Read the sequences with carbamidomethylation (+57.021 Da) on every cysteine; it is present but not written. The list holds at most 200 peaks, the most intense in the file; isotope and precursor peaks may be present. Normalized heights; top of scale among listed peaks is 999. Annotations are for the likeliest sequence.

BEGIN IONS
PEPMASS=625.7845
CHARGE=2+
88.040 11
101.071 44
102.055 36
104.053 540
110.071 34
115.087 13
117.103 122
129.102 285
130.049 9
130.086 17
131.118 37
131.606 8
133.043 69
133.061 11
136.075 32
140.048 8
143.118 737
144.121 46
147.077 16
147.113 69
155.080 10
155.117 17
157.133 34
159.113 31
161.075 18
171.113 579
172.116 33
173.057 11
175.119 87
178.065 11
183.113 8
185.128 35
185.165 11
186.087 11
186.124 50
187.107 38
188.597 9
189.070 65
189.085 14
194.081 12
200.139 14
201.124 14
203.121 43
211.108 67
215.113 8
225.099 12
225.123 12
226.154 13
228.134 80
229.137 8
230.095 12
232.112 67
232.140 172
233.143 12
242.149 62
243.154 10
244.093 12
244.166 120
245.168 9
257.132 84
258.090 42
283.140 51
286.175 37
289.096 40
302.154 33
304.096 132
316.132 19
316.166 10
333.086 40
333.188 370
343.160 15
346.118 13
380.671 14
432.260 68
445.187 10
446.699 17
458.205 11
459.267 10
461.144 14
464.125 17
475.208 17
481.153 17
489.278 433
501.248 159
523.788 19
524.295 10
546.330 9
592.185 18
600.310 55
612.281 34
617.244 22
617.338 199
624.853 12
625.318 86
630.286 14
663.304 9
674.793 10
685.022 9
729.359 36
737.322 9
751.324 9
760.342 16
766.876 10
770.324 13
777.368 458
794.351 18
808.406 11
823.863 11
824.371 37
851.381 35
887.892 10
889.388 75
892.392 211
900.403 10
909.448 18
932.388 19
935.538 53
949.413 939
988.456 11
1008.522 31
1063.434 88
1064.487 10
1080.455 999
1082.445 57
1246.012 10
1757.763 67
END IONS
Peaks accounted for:
* 88.040 = imm. D
* 101.071 = imm. Q
* 104.053 = imm. M
* 133.043 = imm. C(cam)
* 143.118 = a2
* 144.121 = a2 iso1
* 161.075 = internal MG-CO
* 171.113 = b2
* 172.116 = b2 iso1
* 173.057 = internal GD
* 175.119 = y1
* 183.113 = internal VT-H2O
* 186.087 = internal QG
* 189.070 = internal MG
* 201.124 = internal VT
* 215.113 = y2-NH3
* 232.140 = y2
* 233.143 = y2 iso1
* 289.096 = internal CQ
* 302.154 = b3
* 304.096 = internal MGD
* 316.166 = y3-NH3
* 333.086 = internal GDC
* 333.188 = y3
* 346.118 = internal CQG
* 380.671 = y7-NH3++
* 432.260 = y4
* 445.187 = internal CQGV
* 446.699 = y8++
* 461.144 = internal GDCQ
* 464.125 = internal MGDC
* 475.208 = y9++
* 489.278 = y5
* 600.310 = y6-NH3
* 617.338 = y6
* 760.342 = y7-NH3
* 777.368 = y7
* 892.392 = y8
* 932.388 = y9-NH3
* 949.413 = y9
* 1063.434 = y10-NH3
* 1080.455 = y10
Candidate peptides:
  AVMGDCQGVTGR (near certain, 99%)
Modifications: only the fixed ones
Calculated monoisotopic mass: 1249.5543 Da
Precursor mass error: +0.1 ppm
From protein: Peptidase M14 domain-containing protein (NEMVEDRAFT_v1g836, A7SWF6)
Protein positions: 118-129
Precursor neutral mass: 1249.554 Da

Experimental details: Sample organism: Nematostella vectensis. The enzyme used for digestion was trypsin. Data acquired on Q Exactive. Fragment m/z values are singly charged equivalents where a charge could be assigned, and as recorded otherwise.